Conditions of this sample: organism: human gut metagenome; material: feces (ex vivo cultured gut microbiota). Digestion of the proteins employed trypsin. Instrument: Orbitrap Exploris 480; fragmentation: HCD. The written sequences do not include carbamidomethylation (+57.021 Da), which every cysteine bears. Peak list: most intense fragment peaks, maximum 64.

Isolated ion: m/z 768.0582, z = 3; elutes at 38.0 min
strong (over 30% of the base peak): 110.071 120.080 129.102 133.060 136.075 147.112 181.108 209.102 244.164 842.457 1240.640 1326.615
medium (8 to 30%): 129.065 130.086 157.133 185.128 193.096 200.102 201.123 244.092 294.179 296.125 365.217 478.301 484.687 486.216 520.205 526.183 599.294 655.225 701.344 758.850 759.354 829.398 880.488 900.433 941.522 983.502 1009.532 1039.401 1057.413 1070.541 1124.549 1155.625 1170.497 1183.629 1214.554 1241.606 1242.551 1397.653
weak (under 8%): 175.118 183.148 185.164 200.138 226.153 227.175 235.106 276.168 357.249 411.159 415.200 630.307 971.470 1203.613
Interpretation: GTKVDEAQAAGADFVGGEELIPK
How sure: 0.99
PTMs: none
Theoretical neutral mass: 2301.1489 Da
Mass error: +1.7 ppm
Explained intensity: 34%
What each peak is: 120.080 (immonium F) | 129.102 (y(1)-H2O) | 130.086 (y(1)-NH3) | 147.112 (y(1)) | 200.102 (int AAG) | 226.153 (y(2)-H2O) | 244.092 (int GAD) | 244.164 (y(2)) | 357.249 (y(3)) | 415.200 (b(8)^2) | 630.307 (b(6)) | 701.344 (b(7)) | 759.354 (b(16)^2) | 829.398 (b(8)) | 842.457 (y(8)) | 900.433 (b(9)) | 941.522 (y(9)) | 971.470 (b(10)) | 1203.613 (y(11)) | 1214.554 (b(13))
Likely interfering peptide: HASDDEPFSALAFK (2+), giving 209.102 (b(2)) | 294.179 (y(2)) | 365.217 (y(3)) | 411.159 (b(4)) | 478.301 (y(4)) | 526.183 (b(5)) | 655.225 (b(6)) | 880.488 (y(8)) | 1009.532 (y(9)) | 1057.413 (b(10)) | 1124.549 (y(10)) | 1170.497 (b(11)) | 1326.615 (y(12)) | 1397.653 (y(13))